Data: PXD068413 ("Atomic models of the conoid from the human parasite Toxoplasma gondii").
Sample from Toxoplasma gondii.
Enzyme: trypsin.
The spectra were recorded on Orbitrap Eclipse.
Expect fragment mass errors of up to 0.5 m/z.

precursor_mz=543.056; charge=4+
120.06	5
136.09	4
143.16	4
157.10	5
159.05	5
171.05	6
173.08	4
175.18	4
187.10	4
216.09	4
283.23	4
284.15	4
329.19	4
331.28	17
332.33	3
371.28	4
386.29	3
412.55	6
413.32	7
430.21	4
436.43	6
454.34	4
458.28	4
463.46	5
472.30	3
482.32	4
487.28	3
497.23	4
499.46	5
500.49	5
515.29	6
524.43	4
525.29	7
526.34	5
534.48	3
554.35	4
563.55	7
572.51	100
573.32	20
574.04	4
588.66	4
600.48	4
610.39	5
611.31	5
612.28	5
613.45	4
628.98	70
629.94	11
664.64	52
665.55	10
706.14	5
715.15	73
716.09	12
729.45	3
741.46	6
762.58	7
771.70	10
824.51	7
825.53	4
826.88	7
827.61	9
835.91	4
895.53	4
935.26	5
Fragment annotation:
y10²⁺: 572.51
y13²⁺: 715.15
y11²⁺: 628.98
y12²⁺: 664.64
y2: 331.28
y14²⁺: 771.70
b2: 171.05
y1: 175.18
b4: 371.28
y15²⁺: 835.91
b3: 284.15
b9-H2O: 895.53
Peptide call: LGISQELTALGSQLQALDRR
Certainty: confident
Modified residues: none; Elemental formula: C92H161N29O31; Calculated monoisotopic mass: 2168.1913 Da; Cleavages seen: 11 of 19; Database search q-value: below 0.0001; Protein: Uncharacterized protein (TGME49_258090, S8GBZ2); Location: 37-56; Precursor neutral mass: 2168.195 Da; Stretches of unproven order: L1-G2, G11-D18